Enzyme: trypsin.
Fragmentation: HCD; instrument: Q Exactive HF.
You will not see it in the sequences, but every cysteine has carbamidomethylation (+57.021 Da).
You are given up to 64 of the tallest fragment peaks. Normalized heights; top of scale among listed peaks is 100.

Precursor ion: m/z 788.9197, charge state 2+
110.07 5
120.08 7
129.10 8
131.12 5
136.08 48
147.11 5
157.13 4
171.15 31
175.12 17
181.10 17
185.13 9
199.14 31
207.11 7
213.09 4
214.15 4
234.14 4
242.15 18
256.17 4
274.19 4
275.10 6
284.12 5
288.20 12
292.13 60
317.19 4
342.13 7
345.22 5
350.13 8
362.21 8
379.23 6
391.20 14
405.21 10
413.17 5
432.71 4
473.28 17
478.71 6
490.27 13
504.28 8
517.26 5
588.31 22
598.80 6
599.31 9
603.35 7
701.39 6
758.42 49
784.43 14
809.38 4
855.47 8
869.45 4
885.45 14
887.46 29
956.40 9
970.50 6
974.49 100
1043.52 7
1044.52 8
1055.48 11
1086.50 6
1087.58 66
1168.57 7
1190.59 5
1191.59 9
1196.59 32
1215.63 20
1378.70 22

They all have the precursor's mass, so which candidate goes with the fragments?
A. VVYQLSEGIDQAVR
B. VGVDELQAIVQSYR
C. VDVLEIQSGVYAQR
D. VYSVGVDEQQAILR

A; VVYQLSEGIDQAVR. The b and y ion matches total 16 for A, 2 for B, 1 for C and 2 for D.

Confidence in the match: high
Fragment annotation:
- y1, 175.12
- y2, 274.19
- y3, 345.22
- y4, 473.28
- y5, 588.31
- y6, 701.39
- y7, 758.42
- y8, 887.46
- y9, 974.49
- y10, 1087.58
- y11, 1215.63
- y12, 1378.70
- b2, 199.14
- b3, 362.21
- b4, 490.27
- b5, 603.35
- y8-H2O, 869.45
- y11-H2O++, 599.31
- a2, 171.15
- int. QL-CO, 214.15
- int. QL, 242.15
- int. YQ, 292.13
- int. VYQ, 391.20
- int. YQL, 405.21
- int. VYQL, 504.28
- imm Y, 136.08
Further peaks fit a co-eluting peptide: IAAEFGTPTYVYSR (2+, m/z 787.90): b2 185.13, b3 256.17, y7 885.45, y9 1043.52, y10 1190.59